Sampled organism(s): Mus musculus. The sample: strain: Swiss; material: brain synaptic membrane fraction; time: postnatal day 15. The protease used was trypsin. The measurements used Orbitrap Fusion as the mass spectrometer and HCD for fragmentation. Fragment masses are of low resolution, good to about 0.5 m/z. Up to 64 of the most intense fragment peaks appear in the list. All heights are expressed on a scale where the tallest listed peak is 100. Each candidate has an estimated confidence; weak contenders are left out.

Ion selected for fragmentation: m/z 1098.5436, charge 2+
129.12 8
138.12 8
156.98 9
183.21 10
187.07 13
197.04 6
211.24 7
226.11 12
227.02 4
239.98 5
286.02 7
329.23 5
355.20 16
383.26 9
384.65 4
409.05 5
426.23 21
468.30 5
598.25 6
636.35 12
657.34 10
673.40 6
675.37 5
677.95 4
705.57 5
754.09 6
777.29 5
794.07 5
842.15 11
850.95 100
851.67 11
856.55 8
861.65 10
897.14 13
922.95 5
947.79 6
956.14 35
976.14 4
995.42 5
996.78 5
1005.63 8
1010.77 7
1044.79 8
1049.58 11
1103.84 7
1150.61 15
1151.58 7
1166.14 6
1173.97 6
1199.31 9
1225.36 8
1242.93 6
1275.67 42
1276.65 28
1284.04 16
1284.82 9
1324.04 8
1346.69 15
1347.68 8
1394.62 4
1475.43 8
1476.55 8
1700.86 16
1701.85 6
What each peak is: 673.40: y5; 861.65: y7 +TS; 1049.58: y9 +ST; 1275.67: y11 +PE; 1346.69: y12 +A; 1700.86: y15 +PQE; 850.95: y15²⁺; 956.14: y17²⁺ +PL; 1005.63: y18²⁺ +V; 187.07: b2 +SV; 383.26: b4 +VP; 842.15: y15-H2O²⁺; 355.20: a4; 468.30: a5; 1276.65: y11 iso1; 1347.68: y12 iso1; 1701.85: y15 iso1
Best candidate: SVVPLPQEAPESTTSTYSFR [very strong]
Mods: none
Explained intensity: 48%
Bond coverage: 9 of 19
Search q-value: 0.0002
Species: Mus musculus